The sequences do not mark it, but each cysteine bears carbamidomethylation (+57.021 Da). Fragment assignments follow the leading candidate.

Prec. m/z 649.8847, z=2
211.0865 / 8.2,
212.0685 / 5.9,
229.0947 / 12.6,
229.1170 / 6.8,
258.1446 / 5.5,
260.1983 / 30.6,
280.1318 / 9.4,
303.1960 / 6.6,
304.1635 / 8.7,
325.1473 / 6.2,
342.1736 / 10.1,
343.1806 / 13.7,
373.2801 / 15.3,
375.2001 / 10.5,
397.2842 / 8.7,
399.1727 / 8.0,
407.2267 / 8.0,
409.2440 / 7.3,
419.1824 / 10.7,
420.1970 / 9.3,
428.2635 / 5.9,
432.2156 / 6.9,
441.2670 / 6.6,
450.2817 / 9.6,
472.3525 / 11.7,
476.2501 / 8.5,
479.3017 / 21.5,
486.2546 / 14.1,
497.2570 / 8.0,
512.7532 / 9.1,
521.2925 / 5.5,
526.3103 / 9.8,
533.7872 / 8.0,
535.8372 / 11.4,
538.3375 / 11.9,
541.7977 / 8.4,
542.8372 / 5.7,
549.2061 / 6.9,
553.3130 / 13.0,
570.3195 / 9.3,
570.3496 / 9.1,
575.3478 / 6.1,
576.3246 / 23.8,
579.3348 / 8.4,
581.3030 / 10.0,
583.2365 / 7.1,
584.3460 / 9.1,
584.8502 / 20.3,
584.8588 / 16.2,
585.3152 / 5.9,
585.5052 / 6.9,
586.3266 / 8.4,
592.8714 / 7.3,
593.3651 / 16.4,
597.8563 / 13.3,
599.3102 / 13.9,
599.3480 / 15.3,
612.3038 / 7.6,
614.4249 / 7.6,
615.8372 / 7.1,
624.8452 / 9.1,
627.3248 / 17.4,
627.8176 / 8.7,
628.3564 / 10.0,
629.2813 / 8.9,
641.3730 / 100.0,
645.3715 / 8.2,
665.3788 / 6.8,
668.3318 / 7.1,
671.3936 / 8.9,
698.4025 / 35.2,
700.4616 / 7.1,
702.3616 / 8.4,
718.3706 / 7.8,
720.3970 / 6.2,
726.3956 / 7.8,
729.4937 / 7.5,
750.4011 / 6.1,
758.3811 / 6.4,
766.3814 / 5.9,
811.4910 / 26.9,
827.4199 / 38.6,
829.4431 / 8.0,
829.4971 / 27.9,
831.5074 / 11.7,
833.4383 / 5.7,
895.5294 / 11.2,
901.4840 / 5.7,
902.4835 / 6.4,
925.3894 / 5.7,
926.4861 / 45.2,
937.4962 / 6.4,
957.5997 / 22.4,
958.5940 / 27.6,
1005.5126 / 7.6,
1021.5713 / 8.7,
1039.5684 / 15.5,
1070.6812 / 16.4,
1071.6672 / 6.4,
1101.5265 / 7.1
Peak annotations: 260.1983 y2 +LK; 373.2801 y3 +I; 472.3525 y4 +V; 700.4616 y6 +VE; 829.4971 y7 +E; 957.5997 y8 +K; 479.3017 y8²⁺; 1070.6812 y9 +L; 535.8372 y9²⁺; 592.8714 y10²⁺ +N; 229.0947 b2 +NN; 342.1736 b3 +L; 599.3102 b5 +KE; 827.4199 b7 +VE; 926.4861 b8 +V; 1039.5684 b9 +I; 811.4910 y7-H2O; 584.3460 y10-NH3²⁺; 211.0865 b2-H2O; 212.0685 b2-NH3; 325.1473 b3-NH3; 581.3030 b5-H2O; 1021.5713 b9-H2O; 641.3730 prec-NH3²⁺; 441.2670 int(VEVI); 486.2546 int(KEVE)
Best candidate: NNLKEVEVILK (99%)
Modified residues: none
Monoisotopic mass: 1297.7606 Da
Explained intensity: 42%
Cleavages seen: 8 of 10
Protein: ATP phosphoribosyltransferase (hisG, A0A444VYC7)
Residues the ladder does not order: V6-E7, L10-K11

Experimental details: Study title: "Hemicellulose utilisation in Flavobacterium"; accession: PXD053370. Organism: Flavobacterium sp. F52. Sample details: strain: DSM2064 (UW101); material: whole cells; medium: minimal A medium with xyloglucan. Protease for the digest: trypsin. MS instrument: Orbitrap Fusion.